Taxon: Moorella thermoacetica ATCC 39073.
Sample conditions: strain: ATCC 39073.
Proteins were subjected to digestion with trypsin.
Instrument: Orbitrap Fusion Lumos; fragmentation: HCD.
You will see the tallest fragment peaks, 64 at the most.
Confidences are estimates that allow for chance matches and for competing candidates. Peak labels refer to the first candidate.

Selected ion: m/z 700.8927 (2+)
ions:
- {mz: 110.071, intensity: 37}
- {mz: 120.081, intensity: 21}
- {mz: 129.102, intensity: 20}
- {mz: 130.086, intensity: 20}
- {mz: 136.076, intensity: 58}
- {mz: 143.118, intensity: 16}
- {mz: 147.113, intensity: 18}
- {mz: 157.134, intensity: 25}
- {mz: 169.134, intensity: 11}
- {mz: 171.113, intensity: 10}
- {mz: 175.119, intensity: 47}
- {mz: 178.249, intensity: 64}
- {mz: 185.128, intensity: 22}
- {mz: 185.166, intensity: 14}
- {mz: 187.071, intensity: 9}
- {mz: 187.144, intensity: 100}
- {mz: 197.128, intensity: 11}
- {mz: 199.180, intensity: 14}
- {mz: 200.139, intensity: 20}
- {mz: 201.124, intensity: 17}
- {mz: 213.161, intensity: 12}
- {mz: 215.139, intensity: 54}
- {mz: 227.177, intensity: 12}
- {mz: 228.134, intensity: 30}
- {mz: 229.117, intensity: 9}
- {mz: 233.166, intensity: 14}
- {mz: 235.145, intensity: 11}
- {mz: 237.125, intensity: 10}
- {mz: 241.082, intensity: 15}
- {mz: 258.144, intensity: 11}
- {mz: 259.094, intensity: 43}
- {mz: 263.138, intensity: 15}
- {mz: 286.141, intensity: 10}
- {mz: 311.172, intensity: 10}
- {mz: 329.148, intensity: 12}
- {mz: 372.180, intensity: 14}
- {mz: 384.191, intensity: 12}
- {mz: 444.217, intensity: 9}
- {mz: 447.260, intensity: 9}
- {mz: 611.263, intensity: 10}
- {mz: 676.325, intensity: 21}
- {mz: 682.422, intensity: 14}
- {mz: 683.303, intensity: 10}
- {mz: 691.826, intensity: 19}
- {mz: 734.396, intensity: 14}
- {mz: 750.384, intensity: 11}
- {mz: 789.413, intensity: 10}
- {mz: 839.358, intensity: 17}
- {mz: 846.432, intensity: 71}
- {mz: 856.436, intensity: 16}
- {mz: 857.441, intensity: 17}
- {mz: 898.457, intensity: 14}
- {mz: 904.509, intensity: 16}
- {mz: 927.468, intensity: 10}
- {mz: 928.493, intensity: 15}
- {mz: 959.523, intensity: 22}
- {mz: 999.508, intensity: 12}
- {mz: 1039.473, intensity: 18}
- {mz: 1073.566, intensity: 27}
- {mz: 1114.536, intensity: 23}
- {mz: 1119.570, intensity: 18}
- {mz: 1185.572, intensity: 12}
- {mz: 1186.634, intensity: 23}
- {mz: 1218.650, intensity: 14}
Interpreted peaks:
129.10: y1-H2O
130.09: y1-NH3
147.11: y1
187.14: a2
197.13: b2-H2O
215.14: b2
447.26: y4
676.33: y6
789.41: y7
846.43: y8
959.52: y9
1073.57: y10
1186.63: y11
Call: TILNLGLNDNSVK (0.99)
Error: +2.7 ppm | Intensity explained: 31% | Bonds covered: 8 of 12 | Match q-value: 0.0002 | Observed mass: 1399.771 Da | Order not shown by the fragments: T1-I2, N8-D9, N10-V12